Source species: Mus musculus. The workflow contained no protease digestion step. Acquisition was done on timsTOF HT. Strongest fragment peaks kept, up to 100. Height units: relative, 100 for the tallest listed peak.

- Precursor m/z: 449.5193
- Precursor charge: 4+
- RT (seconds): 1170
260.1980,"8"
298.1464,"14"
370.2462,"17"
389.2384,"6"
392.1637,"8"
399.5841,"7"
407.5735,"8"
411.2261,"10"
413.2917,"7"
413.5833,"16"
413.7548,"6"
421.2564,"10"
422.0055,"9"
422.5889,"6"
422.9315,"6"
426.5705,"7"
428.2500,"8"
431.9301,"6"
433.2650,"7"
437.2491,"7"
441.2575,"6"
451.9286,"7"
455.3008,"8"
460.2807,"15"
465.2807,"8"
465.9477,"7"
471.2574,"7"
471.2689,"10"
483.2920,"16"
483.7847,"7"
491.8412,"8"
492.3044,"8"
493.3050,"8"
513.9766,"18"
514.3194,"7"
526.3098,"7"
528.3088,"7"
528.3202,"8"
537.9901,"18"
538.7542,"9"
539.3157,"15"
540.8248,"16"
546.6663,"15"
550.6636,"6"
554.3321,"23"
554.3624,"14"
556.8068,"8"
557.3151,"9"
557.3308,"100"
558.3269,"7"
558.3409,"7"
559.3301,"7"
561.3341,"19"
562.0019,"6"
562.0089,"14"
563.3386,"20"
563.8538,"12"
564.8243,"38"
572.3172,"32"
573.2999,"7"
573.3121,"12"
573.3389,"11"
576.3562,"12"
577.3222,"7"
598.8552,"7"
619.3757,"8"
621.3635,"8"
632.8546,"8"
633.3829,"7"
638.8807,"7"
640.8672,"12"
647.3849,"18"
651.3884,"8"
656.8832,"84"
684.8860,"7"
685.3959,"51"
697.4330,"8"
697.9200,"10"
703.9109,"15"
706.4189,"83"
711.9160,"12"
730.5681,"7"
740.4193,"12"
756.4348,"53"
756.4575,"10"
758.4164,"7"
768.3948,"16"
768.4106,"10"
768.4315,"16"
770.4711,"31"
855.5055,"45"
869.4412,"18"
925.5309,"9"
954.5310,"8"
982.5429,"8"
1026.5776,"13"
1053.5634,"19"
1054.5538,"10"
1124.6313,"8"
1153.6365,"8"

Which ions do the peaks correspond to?
260.1980 y2
370.2462 AAKV internal
389.2384 y3
411.2261 PAEL internal
413.5833 b12^3
421.2564 y16^4
455.3008 a5
460.2807 y4
465.2807 b5-H2O
471.2689 KRAD internal
483.2920 b5
513.9766 y14^3
539.3157 y5-H2O
554.3321 b6
557.3308 y5
561.3341 y16^3
564.8243 y10^2
621.3635 y11^2
656.8832 y12^2
703.9109 b14^2
706.4189 y13^2
768.4315 b15^2
770.4711 y14^2

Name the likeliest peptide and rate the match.
[Acetyl]-AAAKVALTKRADPAELK, secure